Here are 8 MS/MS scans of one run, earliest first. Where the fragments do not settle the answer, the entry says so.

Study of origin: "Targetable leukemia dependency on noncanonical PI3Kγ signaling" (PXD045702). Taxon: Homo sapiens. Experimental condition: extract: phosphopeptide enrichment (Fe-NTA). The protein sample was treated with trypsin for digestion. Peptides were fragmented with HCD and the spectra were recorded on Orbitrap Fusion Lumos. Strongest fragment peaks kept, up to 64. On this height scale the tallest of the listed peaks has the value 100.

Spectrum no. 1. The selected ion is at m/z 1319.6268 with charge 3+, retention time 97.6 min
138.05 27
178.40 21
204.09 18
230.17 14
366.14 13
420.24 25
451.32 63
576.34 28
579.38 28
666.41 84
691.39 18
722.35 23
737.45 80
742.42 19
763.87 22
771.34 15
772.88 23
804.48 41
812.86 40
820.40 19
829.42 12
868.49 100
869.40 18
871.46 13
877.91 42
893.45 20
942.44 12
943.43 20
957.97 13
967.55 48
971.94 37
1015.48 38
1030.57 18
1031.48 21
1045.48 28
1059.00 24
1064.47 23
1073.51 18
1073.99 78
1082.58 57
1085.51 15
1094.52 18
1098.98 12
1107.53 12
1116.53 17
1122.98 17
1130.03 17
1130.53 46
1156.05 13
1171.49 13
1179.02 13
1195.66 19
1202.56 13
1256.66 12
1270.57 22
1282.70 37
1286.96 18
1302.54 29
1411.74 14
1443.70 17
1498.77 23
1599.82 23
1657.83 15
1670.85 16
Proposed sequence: [+304.2071]-DRPS[+79.9663]ESDELQTIQEDSAATSESLDVMASQK[+304.2071] with an M+1 precursor, probability 0.70; else [+304.2071]-DRPSES[+79.9663]DELQTIQEDSAATSESLDVMASQK[+304.2071] with an M+1 precursor, probability 0.25
Same sequence; the site is what is uncertain.
Taxon: Homo sapiens
Labelled peaks (first sequence): 451.32 [y1] | 579.38 [y2] | 666.41 [y3] | 737.45 [y4] | 868.49 [y5] | 967.55 [y6] | 1082.58 [y7] | 1195.66 [y8] | 1282.70 [y9] | 1411.74 [y10] | 1498.77 [y11] | 1599.82 [y12] | 1670.85 [y13] | 871.46 [y14²⁺] | 420.24 [b1] | 576.34 [b2] | 1171.49 [b7] | 771.34 [b10²⁺] | 942.44 [b13²⁺] | 1064.47 [b15²⁺] | 1179.02 [b18²⁺] | 742.42 [b4-H3PO4] | 1073.51 [b7-H3PO4] | 1202.56 [b8-H3PO4] | 1443.70 [b10-H3PO4] | 722.35 [b10-H3PO4²⁺] | 772.88 [b11-H3PO4²⁺] | 812.86 [b11-H2O²⁺] | 1657.83 [b12-H3PO4] | 829.42 [b12-H3PO4²⁺] | 869.40 [b12-H2O²⁺] | 893.45 [b13-H3PO4²⁺] | 957.97 [b14-H3PO4²⁺] | 1015.48 [b15-H3PO4²⁺] | 1059.00 [b16-H3PO4²⁺] | 1098.98 [b16-H2O²⁺] | 1094.52 [b17-H3PO4²⁺] | 1130.03 [b18-H3PO4²⁺] | 1130.53 [b18-H3PO4²⁺+i]

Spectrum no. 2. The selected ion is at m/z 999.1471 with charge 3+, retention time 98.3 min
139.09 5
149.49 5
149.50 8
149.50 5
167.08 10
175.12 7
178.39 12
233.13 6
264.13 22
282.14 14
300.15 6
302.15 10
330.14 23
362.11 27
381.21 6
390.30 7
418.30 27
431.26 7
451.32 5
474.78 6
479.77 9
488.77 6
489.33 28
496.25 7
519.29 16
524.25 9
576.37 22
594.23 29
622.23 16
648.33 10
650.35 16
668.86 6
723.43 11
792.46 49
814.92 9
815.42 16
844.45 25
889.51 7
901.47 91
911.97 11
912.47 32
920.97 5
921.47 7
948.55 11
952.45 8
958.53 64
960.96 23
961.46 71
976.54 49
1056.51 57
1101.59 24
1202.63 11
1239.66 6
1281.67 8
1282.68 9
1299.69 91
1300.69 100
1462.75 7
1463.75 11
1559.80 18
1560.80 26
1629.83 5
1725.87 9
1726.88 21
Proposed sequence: [+304.2071]-LASFS[+79.9663]PSPPS[+79.9663]PYPTTVGPVESSGLR with an M+1 precursor, probability 0.98
Formula: C122[13C]7H203N29[15N]2O46P2; Taxon: Homo sapiens
Labelled peaks: 175.12 [y1] | 519.29 [y5] | 648.33 [y6] | 844.45 [y8] | 901.47 [y9] | 1101.59 [y11] | 1202.63 [y12] | 1299.69 [y13] | 650.35 [y13²⁺] | 1462.75 [y14] | 1559.80 [y15] | 960.96 [y18²⁺] | 418.30 [b1] | 489.33 [b2] | 576.37 [b3] | 723.43 [b4] | 1281.67 [y13-H2O] | 814.92 [y16-H3PO4²⁺] | 1725.87 [y17-H3PO4] | 911.97 [y18-H3PO4²⁺] | 952.45 [y18-NH3²⁺] | 792.46 [b5-H3PO4] | 889.51 [b6-H3PO4] | 976.54 [b7-H3PO4] | 1056.51 [b7-H2O] | 390.30 [a1] | 264.13 [int(PSP-H2O)] | 282.14 [int(PSP)] | 300.15 [int(PTT)] | 362.11 [int(PPS[+79.9663])] | 622.23 [int(PPS[+79.9663]PY)] | 815.42 [y16-H3PO4²⁺+i] | 912.47 [y18-H3PO4²⁺+i] | 961.46 [y18²⁺+i] | 1282.68 [y13-H2O+i] | 1300.69 [y13+i] | 1463.75 [y14+i] | 1560.80 [y15+i] | 1726.88 [y17-H3PO4+i]

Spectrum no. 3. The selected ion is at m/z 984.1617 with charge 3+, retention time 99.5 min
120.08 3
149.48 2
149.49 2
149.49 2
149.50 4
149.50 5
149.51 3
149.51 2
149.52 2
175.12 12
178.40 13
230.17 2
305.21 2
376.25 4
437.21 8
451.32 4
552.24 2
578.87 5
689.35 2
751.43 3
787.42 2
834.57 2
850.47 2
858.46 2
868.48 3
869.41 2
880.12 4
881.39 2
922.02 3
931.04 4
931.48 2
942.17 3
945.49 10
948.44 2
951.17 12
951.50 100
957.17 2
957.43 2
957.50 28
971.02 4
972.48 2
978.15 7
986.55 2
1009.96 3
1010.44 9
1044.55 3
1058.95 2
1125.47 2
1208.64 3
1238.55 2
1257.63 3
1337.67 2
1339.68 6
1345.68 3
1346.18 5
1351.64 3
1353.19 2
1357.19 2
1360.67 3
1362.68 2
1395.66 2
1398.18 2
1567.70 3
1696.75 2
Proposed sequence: [+304.2071]-PK[+304.2071]PRS[+79.9663]ESELIDELSEDFDR, probability 0.99
Formula: C112[13C]14H203N28[15N]4O46P; Taxon: Homo sapiens
Labelled peaks: 175.12 [y1] | 437.21 [y3] | 552.24 [y4] | 881.39 [y7] | 1010.44 [y8] | 1125.47 [y9] | 1238.55 [y10] | 1351.64 [y11] | 1567.70 [y13] | 1696.75 [y14] | 1058.95 [y17²⁺] | 834.57 [b2] | 971.02 [b11²⁺] | 1257.63 [b16²⁺] | 1009.96 [y17-H3PO4²⁺] | 578.87 [b5-H3PO4²⁺] | 751.43 [b8-H3PO4²⁺] | 922.02 [b11-H3PO4²⁺] | 986.55 [b12-H3PO4²⁺] | 1208.64 [b16-H3PO4²⁺] | 1339.68 [b18-H3PO4²⁺] | 951.50 [p-H3PO4³⁺] | 978.15 [p-H2O³⁺] | 120.08 [Imm-F] | 305.21 [intact tag]

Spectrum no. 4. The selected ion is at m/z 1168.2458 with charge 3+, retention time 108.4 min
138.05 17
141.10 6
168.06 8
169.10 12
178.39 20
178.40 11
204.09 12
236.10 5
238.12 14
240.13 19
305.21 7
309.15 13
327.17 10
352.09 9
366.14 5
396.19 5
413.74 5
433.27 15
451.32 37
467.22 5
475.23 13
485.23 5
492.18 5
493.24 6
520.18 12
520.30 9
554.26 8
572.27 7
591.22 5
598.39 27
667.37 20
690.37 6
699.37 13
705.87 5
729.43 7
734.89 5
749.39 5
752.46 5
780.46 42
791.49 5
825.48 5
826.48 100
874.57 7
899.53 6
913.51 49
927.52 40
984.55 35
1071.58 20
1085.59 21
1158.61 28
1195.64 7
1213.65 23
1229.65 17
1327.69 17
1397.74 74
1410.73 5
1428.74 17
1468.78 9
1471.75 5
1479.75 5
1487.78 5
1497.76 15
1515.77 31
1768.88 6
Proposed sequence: [+304.2071]-QSFLFGTQNTSPSS[+79.9663]PAAPAASSASPMFK[+304.2071], probability 0.60; else [+304.2071]-QSFLFGTQNTS[+79.9663]PSSPAAPAASSASPMFK[+304.2071], probability 0.20; else [+304.2071]-QSFLFGTQNTSPS[+79.9663]SPAAPAASSASPMFK[+304.2071], probability 0.15
Same sequence; the site is what is uncertain.
Labelled peaks (first sequence): 451.32 [y1] | 598.39 [y2] | 729.43 [y3] | 826.48 [y4] | 413.74 [y4²⁺] | 913.51 [y5] | 1071.58 [y7] | 1158.61 [y8] | 1229.65 [y9] | 1397.74 [y11] | 699.37 [y11²⁺] | 1468.78 [y12] | 734.89 [y12²⁺] | 433.27 [b1] | 520.30 [b2] | 667.37 [b3] | 780.46 [b4] | 927.52 [b5] | 984.55 [b6] | 1085.59 [b7] | 1213.65 [b8] | 1327.69 [b9] | 1428.74 [b10] | 1515.77 [b11] | 690.37 [y11-H2O²⁺] | 1195.64 [b8-H2O] | 1410.73 [b10-H2O] | 1497.76 [b11-H2O] | 1768.88 [b14-H3PO4] | 752.46 [a4] | 899.53 [a5] | 1487.78 [a11] | 141.10 [int(PA-CO)] | 169.10 [int(PA)] | 240.13 [int(PAA)] | 327.17 [int(PAAS)] | 352.09 [int(PSS[+79.9663])] | 485.23 [int(PAASSA)] | 520.18 [int(PSS[+79.9663]PA)] | 591.22 [int(PSS[+79.9663]PAA)] | 305.21 [intact tag]

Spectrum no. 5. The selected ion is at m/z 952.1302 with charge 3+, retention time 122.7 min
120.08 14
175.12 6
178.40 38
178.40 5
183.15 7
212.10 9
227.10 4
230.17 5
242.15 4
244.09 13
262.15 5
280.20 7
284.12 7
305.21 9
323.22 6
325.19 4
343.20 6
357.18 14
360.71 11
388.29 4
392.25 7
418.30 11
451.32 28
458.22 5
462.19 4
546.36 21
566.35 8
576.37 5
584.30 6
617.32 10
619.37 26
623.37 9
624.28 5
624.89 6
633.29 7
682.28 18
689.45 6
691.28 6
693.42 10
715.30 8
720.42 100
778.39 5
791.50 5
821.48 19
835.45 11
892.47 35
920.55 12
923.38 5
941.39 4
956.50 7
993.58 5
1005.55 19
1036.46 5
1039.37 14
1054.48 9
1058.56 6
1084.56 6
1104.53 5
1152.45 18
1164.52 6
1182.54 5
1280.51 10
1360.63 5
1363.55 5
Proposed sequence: not identified

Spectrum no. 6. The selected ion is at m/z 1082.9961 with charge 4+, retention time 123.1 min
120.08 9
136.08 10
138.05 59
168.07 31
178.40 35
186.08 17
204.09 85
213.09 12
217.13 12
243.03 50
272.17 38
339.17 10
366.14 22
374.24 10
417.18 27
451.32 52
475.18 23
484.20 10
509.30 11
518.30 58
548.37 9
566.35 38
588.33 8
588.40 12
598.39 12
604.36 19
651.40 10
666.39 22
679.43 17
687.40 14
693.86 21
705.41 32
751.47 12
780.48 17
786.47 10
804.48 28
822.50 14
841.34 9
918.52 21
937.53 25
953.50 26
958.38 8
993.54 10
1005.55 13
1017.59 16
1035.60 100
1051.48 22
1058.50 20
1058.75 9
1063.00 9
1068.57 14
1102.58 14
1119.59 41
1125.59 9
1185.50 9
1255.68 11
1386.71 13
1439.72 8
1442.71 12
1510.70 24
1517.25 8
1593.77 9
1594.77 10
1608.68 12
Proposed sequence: [+304.2071]-DLATVNSNPFDDPDAAELNPFGDPDSEEPITETAS[+79.9663]PR with an M+1 precursor, probability 0.75; else [+304.2071]-DLATVNSNPFDDPDAAELNPFGDPDSEEPITET[+79.9663]ASPR with an M+1 precursor, probability 0.05; else [+304.2071]-DLATVNSNPFDDPDAAELNPFGDPDSEEPIT[+79.9663]ETASPR with an M+1 precursor, probability 0.05
Same sequence; the site is what is uncertain.
Taxon: Homo sapiens
Labelled peaks (first sequence): 272.17 [y2] | 841.34 [y7] | 1051.48 [y9] | 1608.68 [y14] | 604.36 [b3] | 705.41 [b4] | 804.48 [b5] | 918.52 [b6] | 1005.55 [b7] | 1119.59 [b8] | 1593.77 [b12] | 953.50 [y9-H3PO4] | 1510.70 [y14-H3PO4] | 687.40 [b4-H2O] | 786.47 [b5-H2O] | 1102.58 [b8-NH3] | 417.18 [int(PFGD)] | 475.18 [int(PFDD)] | 484.20 [int(PDAAE)] | 120.08 [Imm-F] | 1594.77 [b12+i]

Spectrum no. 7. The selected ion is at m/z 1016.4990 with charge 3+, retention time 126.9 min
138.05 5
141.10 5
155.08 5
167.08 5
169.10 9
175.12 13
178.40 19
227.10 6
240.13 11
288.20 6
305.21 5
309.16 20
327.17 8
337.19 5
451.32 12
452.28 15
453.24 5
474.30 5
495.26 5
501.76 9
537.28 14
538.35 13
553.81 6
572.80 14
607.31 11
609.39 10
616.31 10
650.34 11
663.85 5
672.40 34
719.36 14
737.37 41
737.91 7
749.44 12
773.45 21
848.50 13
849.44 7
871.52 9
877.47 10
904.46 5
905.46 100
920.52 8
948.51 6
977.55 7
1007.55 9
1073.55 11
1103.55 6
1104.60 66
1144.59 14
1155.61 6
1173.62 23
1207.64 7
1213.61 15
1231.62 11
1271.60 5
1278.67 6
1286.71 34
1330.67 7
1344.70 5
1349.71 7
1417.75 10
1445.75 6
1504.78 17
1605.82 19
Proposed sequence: [+304.2071]-GNSSSPAPAASITSMLS[+79.9663]PSFTPTSVIR, probability 0.90
Formula: C122[13C]7H213N32[15N]2O46PS; Taxon: Homo sapiens
Labelled peaks: 175.12 [y1] | 288.20 [y2] | 474.30 [y4] | 672.40 [y6] | 773.45 [y7] | 920.52 [y8] | 1007.55 [y9] | 1104.60 [y10] | 1271.60 [y11] | 650.34 [b4] | 737.37 [b5] | 905.46 [b7] | 1073.55 [b9] | 1144.59 [b10] | 1231.62 [b11] | 1344.70 [b12] | 1445.75 [b13] | 1173.62 [y11-H3PO4] | 1286.71 [y12-H3PO4] | 1417.75 [y13-H3PO4] | 1504.78 [y14-H3PO4] | 1605.82 [y15-H3PO4] | 719.36 [b5-H2O] | 1213.61 [b11-H2O] | 877.47 [a7] | 141.10 [int(PA-CO)] | 169.10 [int(PA)] | 240.13 [int(APA)] | 327.17 [int(PAAS)] | 337.19 [int(PAPA)] | 495.26 [int(PAPAAS)] | 305.21 [intact tag]

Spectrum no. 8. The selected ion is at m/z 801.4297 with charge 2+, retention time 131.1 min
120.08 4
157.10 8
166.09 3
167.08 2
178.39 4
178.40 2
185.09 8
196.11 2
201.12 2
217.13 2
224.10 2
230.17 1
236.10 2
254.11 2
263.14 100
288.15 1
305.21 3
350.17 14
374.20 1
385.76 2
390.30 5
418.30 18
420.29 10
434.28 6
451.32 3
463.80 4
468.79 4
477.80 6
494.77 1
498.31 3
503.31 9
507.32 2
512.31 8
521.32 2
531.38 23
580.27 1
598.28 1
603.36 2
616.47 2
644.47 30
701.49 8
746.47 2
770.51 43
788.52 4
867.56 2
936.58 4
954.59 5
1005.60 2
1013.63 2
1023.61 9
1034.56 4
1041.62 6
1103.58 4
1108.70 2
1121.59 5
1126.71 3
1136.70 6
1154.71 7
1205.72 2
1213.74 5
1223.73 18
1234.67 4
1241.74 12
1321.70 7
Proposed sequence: [+304.2071]-LLLGS[+79.9663]PSSLSPF, probability 0.98
Formula: C65[13C]7H118N13[15N]2O23P; Taxon: Homo sapiens
Labelled peaks: 166.09 [y1] | 263.14 [y2] | 350.17 [y3] | 418.30 [b1] | 531.38 [b2] | 644.47 [b3] | 701.49 [b4] | 770.51 [b5-H3PO4] | 867.56 [b6-H3PO4] | 954.59 [b7-H3PO4] | 1034.56 [b7-H2O] | 1041.62 [b8-H3PO4] | 1121.59 [b8-H2O] | 1154.71 [b9-H3PO4] | 1234.67 [b9-H2O] | 1241.74 [b10-H3PO4] | 1321.70 [b10-H2O] | 390.30 [a1] | 616.47 [a3] | 157.10 [int(PS-CO)] | 167.08 [int(PS-H2O)] | 185.09 [int(PS)] | 201.12 [int(SL)] | 288.15 [int(SSL)] | 120.08 [Imm-F] | 305.21 [intact tag]